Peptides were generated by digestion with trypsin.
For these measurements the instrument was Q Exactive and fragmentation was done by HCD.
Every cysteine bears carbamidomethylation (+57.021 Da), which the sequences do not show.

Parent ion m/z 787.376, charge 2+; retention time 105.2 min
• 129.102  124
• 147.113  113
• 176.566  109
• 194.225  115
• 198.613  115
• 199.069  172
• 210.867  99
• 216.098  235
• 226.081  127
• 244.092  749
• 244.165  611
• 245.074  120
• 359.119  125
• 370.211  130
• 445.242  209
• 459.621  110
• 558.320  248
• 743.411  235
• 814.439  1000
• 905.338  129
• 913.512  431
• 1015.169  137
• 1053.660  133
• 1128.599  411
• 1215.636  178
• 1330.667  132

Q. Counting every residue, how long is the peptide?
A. It has 15 residues.

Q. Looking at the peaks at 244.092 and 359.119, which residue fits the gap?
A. A residue mass of 115.027, that of aspartate (D), matches the observed gap of 115.027.

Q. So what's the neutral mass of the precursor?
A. It is 1572.737 Da, since (m/z − 1.00728) × 2 gives that value.

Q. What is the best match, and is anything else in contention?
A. NEDSSQVANALSNPK (confidence 99%)

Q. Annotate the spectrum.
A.
m/z 129.10: y1-H2O
m/z 147.11: y1
m/z 216.10: a2
m/z 226.08: b2-H2O
m/z 244.09: b2
m/z 244.17: y2
m/z 359.12: b3
m/z 370.21: ANAL internal
m/z 445.24: y4
m/z 558.32: y5
m/z 743.41: y7
m/z 814.44: y8
m/z 913.51: y9
m/z 1128.60: y11
m/z 1215.64: y12
m/z 1330.67: y13

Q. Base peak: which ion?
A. m/z 814.439 is labelled y8, which refers to the last 8 residues (ANALSNPK), charge 1+.